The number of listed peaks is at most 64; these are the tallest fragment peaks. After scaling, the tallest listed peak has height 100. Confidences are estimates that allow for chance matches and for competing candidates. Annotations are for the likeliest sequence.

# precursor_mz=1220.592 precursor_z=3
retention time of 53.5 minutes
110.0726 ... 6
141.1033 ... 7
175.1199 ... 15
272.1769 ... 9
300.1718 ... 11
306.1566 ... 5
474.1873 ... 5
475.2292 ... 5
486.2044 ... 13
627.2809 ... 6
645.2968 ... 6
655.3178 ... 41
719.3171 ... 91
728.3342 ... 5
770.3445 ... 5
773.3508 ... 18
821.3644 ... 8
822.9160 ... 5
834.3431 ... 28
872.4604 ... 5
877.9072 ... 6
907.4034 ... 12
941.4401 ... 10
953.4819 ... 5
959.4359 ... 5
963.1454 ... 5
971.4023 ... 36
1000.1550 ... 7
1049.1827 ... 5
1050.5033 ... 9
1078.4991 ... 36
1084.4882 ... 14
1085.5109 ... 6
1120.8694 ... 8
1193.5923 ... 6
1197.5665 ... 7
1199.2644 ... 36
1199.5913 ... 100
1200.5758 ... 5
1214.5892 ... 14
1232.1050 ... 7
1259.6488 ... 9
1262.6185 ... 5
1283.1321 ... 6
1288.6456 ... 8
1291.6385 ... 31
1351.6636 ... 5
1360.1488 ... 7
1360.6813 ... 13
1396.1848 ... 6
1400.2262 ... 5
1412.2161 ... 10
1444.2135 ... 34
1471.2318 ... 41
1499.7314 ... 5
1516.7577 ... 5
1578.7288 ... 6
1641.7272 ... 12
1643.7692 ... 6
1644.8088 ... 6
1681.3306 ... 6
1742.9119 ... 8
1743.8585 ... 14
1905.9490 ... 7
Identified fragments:
1199.5913: parent-CH4SO^3+i
719.3171: y6
1471.2318: b26^2
655.3178: y6-CH4SO
1199.2644: parent-CH4SO^3
971.4023: y8
1078.4991: b9
1444.2135: y26^2
1291.6385: y23^2
834.3431: y7
773.3508: b6
175.1199: y1
1084.4882: y9
1214.5892: parent-H2O^3
486.2044: y8^2
907.4034: y8-CH4SO
1641.7272: y14
300.1718: b2
941.4401: b8
1412.2161: y26-CH4SO^2
1050.5033: a9
272.1769: a2
1120.8694: y30^3
1288.6456: b11
821.3644: y14^2
1232.1050: b22^2
1197.5665: y10
1905.9490: b17
645.2968: b5
877.9072: y15^2
627.2809: b5-H2O
110.0726: imm(H)
1283.1321: y23-NH3^2
306.1566: int(PAH)
474.1873: int(SEEQ)
959.4359: y16^2
1262.6185: y11-CH4SO
770.3445: y7-CH4SO
1499.7314: y27-NH3^2
475.2292: y4
728.3342: y12^2
953.4819: b17^2
1351.6636: y24-NH3^2
Matches: {"LWSEEQPAHPLQVGAVYLGEEELLHDPM[+15.9949]GQDR": "99%"}
Modifications: oxidation on M28
Molecular formula: C161H243N43O53S
Share of listed intensity explained: 84%
Bond coverage: 17 of 31
Protein's organism: Homo sapiens
Measured neutral mass: 3658.754 Da

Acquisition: Material from Homo sapiens was analysed. The sample was digested using trypsin. The peptide ions were fragmented by HCD.